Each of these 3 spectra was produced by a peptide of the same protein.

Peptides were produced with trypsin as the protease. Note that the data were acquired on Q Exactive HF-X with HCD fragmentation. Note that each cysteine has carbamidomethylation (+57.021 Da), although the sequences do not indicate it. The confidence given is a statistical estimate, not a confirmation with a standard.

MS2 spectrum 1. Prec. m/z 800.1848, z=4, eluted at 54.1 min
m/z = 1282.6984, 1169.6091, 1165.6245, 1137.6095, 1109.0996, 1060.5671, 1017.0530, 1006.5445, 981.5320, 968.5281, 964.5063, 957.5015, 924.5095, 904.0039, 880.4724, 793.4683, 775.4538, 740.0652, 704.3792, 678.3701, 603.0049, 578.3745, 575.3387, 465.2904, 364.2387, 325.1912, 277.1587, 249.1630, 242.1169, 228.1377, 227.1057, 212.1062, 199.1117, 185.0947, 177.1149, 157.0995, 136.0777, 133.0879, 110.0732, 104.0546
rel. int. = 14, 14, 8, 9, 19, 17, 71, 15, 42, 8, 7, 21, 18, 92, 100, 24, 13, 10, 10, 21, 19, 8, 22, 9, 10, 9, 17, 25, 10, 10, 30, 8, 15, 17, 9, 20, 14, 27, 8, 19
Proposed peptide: ILHTLTNMGPSPEPNLTVLYSSKEPVGFR
Confidence: 0.99
Runners-up: -
Peak assignments:
m/z 104.0546: imm M
m/z 110.0732: imm H
m/z 136.0777: imm Y
m/z 157.0995: internal VG
m/z 185.0947: internal PS
m/z 199.1117: internal PE-CO
m/z 212.1062: internal PN
m/z 227.1057: internal PE
m/z 228.1377: internal NL
m/z 242.1169: internal GPS
m/z 249.1630: internal LY-CO
m/z 277.1587: internal LY
m/z 325.1912: internal PNL
m/z 364.2387: b3
m/z 465.2904: b4
m/z 575.3387: y5
m/z 578.3745: b5
m/z 603.0049: y16³⁺
m/z 678.3701: y18³⁺
m/z 704.3792: y6
m/z 775.4538: b7-H2O
m/z 793.4683: b7
m/z 904.0039: y16²⁺
m/z 924.5095: b8
m/z 964.5063: b9-NH3
m/z 968.5281: y17²⁺
m/z 981.5320: b9
m/z 1006.5445: y9
m/z 1017.0530: y18²⁺
m/z 1060.5671: y19²⁺
m/z 1109.0996: y20²⁺
m/z 1137.6095: y21²⁺
m/z 1165.6245: b11
m/z 1169.6091: y10
m/z 1282.6984: y11

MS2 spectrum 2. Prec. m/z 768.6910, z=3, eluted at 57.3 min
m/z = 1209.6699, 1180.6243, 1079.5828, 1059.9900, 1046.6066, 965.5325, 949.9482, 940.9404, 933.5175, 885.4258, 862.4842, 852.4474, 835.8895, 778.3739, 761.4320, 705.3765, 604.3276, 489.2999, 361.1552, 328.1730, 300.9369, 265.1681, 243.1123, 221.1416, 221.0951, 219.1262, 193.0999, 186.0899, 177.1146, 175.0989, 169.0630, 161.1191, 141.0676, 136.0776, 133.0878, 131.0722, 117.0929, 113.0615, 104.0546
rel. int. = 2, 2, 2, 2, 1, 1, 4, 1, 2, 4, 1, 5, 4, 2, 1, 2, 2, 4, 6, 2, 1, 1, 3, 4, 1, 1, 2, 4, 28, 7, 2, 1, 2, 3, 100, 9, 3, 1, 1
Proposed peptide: ANGYEVDDEMTNIFTDWRK
Confidence: 0.99
Runners-up: -
Peak assignments:
m/z 104.0546: imm M
m/z 136.0776: imm Y
m/z 169.0630: b2-NH3
m/z 186.0899: b2
m/z 243.1123: b3
m/z 489.2999: y3
m/z 604.3276: y4
m/z 705.3765: y5
m/z 778.3739: y12²⁺
m/z 835.8895: y13²⁺
m/z 852.4474: y6
m/z 885.4258: y14²⁺
m/z 940.9404: y15-H2O²⁺
m/z 949.9482: y15²⁺
m/z 965.5325: y7
m/z 1059.9900: y17²⁺
m/z 1079.5828: y8
m/z 1180.6243: y9
Likely co-fragmented peptide: MPVYLATPLTTMAK (2+, m/z 768.92): b3 328.1730, y7 761.4320, y8 862.4842, y9 933.5175, y10 1046.6066, y11 1209.6699

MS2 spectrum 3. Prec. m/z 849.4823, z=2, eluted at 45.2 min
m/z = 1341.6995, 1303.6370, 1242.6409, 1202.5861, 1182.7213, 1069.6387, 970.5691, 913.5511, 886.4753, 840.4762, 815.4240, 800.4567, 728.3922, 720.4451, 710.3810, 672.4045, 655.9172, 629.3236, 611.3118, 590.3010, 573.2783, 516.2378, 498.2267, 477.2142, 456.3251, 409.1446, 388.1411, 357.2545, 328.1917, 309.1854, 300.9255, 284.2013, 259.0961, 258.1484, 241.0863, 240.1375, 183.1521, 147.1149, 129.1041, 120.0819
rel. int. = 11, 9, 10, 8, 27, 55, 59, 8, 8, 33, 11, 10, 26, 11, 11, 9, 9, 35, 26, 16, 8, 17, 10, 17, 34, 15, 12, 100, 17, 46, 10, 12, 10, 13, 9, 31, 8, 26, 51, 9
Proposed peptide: EEEKIVGLQTDVPLK
Confidence: 0.99
Runners-up: -
Peak assignments:
m/z 129.1041: y1-H2O
m/z 147.1149: y1
m/z 240.1375: internal EK-H2O
m/z 241.0863: b2-H2O
m/z 258.1484: internal EK
m/z 259.0961: b2
m/z 357.2545: y3
m/z 388.1411: b3
m/z 456.3251: y4
m/z 498.2267: b4-H2O
m/z 516.2378: b4
m/z 611.3118: b5-H2O
m/z 629.3236: b5
m/z 655.9172: y12²⁺
m/z 672.4045: y6
m/z 710.3810: b6-H2O
m/z 720.4451: y13²⁺
m/z 728.3922: b6
m/z 800.4567: y7
m/z 840.4762: prec-H2O²⁺
m/z 913.5511: y8
m/z 970.5691: y9
m/z 1069.6387: y10
m/z 1182.7213: y11
m/z 1242.6409: b11
m/z 1341.6995: b12

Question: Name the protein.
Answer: Formate acetyltransferase (pflB, A0AAW8RFT6, Carnobacterium divergens).

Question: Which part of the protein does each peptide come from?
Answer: EEEKIVGLQTDVPLK (85-99), ANGYEVDDEMTNIFTDWRK (117-135), ILHTLTNMGPSPEPNLTVLYSSKEPVGFR (345-373).

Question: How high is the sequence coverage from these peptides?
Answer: The sequence coverage is 63 of 748 residues, equal to 8%.